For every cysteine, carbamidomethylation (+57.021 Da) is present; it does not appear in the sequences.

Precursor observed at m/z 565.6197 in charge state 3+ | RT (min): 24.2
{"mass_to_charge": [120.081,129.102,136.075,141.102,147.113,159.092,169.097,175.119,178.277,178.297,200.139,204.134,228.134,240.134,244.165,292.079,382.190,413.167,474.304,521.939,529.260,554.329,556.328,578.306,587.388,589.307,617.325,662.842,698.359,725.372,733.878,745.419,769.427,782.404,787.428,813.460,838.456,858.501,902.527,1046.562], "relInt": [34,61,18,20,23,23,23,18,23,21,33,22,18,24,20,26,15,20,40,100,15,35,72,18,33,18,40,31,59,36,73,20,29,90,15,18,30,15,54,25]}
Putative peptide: MPAAFMGMLKGENLGK
Est. probability: 99%
Modifications: none; Formula: C74H123N19O20S3; Mass error: +1.1 ppm; Matched intensity: 51%; Bonds covered: 11 of 15; Protein match: Prostaglandin reductase 1 (Ptgr1, Q91YR9); Measured neutral mass: 1693.837 Da; Stretches of unproven order: G7-M8, G11-L14
Peak labels: {"120.08": "Imm-F", "129.10": "y1-H2O", "147.11": "y1", "204.13": "y2", "240.13": "internal-PAA", "521.94": "y15 3+", "589.31": "y11 2+", "617.33": "y6", "662.84": "y12 2+", "698.36": "y13 2+", "725.37": "y14-NH3 2+", "733.88": "y14 2+", "745.42": "y7", "782.40": "y15 2+", "858.50": "y8", "1046.56": "y10"}

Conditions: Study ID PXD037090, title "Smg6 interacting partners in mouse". The sample under study is from Mus musculus. Experimental condition: material: chromatoid body from testis; genotype: control (Smg6 floxed, Ngn3-Cre negative); extract: DDX4 immunoprecipitation (chromatoid body isolation). Enzyme: trypsin. Tandem mass spectra were obtained on LTQ Orbitrap Elite by means of HCD fragmentation.